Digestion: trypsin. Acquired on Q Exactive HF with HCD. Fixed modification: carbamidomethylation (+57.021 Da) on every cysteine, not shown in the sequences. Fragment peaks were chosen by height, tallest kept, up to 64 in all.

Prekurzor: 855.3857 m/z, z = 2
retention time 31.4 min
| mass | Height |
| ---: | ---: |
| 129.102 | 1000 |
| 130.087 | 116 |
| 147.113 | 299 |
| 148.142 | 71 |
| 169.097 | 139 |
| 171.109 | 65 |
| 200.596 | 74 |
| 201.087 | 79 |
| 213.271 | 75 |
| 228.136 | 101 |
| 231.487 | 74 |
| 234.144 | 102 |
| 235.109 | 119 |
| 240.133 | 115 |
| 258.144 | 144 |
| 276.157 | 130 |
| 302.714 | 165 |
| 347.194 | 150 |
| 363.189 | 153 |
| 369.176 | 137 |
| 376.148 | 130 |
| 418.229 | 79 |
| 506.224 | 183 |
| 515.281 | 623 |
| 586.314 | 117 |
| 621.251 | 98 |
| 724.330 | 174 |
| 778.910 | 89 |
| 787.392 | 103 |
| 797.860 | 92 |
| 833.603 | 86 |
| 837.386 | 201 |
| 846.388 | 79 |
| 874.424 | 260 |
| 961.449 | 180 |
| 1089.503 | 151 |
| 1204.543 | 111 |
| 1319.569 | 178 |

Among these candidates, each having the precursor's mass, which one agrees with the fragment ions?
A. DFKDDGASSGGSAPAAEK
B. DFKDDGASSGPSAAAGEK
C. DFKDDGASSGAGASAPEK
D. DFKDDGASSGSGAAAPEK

A

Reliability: confident, 99%
Peak annotations:
ion	m/z
y1-H2O	129.102
y1-NH3	130.087
y1	147.113
AP internal	169.097
AE internal	201.087
a2	235.109
APA internal	240.133
y2-H2O	258.144
y2	276.157
y3	347.194
PAAE internal	369.176
y4	418.229
b4	506.224
y5	515.281
y6	586.314
b5	621.251
y16(2+)	724.330
y9	787.392
y17(2+)	797.860
prec-H2O(2+)	846.388
y10	874.424
y11	961.449
y13	1089.503
y14	1204.543
y15	1319.569